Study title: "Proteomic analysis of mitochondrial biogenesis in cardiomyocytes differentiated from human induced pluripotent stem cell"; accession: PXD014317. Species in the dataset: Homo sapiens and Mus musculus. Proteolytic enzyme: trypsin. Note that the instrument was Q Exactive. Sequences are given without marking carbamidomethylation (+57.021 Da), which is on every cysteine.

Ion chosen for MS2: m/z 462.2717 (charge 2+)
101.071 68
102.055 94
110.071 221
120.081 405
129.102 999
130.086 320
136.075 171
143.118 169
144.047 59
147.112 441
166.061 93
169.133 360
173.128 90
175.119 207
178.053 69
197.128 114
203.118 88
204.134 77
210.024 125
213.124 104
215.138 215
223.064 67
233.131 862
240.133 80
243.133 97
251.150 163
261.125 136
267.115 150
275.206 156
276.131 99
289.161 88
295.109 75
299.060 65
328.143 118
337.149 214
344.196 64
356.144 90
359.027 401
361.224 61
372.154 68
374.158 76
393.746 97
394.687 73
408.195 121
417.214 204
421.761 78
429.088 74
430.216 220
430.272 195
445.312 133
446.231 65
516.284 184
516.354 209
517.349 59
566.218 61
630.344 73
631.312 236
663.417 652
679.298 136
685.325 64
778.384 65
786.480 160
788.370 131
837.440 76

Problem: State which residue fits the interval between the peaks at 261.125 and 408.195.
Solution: That is a gap of 147.070, so it matches phenylalanine (F) (residue mass 147.068).

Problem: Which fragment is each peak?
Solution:
147.112 → y1
275.206 → y2
445.312 → y4
516.354 → y5
663.417 → y6
261.125 → b2
408.195 → b3
129.102 → y1-H2O
130.086 → y1-NH3
197.128 → b2-CH4SO
344.196 → b3-CH4SO
233.131 → a2
430.272 → precursor-CH4SO^2
276.131 → internal-FAG
120.081 → immonium F

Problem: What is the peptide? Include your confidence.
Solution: M(+15.99)IFAGIKK
Confidence: secure

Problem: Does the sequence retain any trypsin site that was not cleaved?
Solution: 1: after K7.

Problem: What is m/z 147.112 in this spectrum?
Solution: m/z 147.112 is y1: the last residue (K), charge 1+.

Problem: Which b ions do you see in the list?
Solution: b2 and b3.

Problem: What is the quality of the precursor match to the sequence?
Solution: Calc. m/z 462.2728, error -2.3 ppm.